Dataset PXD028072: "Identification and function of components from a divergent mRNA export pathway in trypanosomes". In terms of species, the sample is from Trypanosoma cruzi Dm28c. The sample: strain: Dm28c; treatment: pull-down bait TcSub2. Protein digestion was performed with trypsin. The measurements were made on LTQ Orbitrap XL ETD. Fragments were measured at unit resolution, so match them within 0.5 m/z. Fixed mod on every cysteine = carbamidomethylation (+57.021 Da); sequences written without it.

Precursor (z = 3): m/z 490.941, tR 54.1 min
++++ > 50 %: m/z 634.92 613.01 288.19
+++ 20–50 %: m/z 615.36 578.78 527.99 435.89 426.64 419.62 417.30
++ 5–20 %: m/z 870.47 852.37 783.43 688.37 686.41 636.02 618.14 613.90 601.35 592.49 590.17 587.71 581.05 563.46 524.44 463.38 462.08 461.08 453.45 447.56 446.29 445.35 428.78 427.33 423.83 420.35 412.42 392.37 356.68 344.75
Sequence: MRVDLPASIAELR - near certain, 99%
Modified residues: none
Cleavages seen: 5 of 12
Neutral mass: 1469.801 Da
Stretches of unproven order: M1-L5, I9-A10, E11-R13
Annotation: y2 or b2 (288.19), y3 (417.30), b8 2+ (435.89), b5 (615.36), b10 2+ (527.99), y8 2+ (428.78), b7 2+ (392.37), y5 (601.35), y6 2+ (344.75), y6 (688.37), b6 2+ (356.68), b8 (870.47), b7 (783.43), y11 2+ or b11 2+ (592.49)